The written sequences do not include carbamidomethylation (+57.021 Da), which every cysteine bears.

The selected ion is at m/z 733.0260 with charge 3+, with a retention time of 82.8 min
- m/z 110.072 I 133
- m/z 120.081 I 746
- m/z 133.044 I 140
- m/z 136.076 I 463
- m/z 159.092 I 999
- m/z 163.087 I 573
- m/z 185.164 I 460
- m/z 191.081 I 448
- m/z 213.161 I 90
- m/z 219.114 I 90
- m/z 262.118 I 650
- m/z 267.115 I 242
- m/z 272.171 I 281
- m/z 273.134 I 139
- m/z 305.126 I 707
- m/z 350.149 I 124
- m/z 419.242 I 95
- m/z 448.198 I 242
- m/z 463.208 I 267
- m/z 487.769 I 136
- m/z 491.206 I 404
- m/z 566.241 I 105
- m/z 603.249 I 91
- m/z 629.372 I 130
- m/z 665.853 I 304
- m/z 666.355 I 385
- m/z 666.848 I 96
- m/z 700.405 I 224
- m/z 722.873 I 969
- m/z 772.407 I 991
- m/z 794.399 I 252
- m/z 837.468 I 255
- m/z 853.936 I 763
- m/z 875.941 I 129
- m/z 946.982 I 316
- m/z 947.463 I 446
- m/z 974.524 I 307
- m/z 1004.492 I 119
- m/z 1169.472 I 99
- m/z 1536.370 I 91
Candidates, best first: {"[Carbamyl]-FNWYVNGAEVHHAQTKPR": 0.85}
Molecular formula: C99H141N31O27
Calculated monoisotopic mass: 2196.0613 Da
Mass error: -2.3 ppm
Cleavages seen: 11 of 17
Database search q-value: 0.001
Fragment annotation:
immonium H 110.072
immonium F 120.081
immonium Y 136.076
immonium W 159.092
a1+ 163.087
b1+ 191.081
y2+ 272.171
b2+ 305.126
int. WY 350.149
y7++ 419.242
a3+ 463.208
y8++ 487.769
b3+ 491.206
y5+ 629.372
y12++ 665.853
y12++ isotope 666.355
y6+ 700.405
y13++ 722.873
y14++ 772.407
y7+ 837.468
y15++ 853.936
y16++ 946.982
y8+ 974.524

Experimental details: Source organism: Macaca mulatta. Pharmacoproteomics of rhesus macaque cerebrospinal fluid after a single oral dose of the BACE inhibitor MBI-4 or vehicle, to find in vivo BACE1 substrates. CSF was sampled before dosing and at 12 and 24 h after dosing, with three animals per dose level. Conditions of this sample: material: cerebrospinal fluid. The digesting enzyme was trypsin. Precursors were fragmented using HCD; instrument: Q Exactive.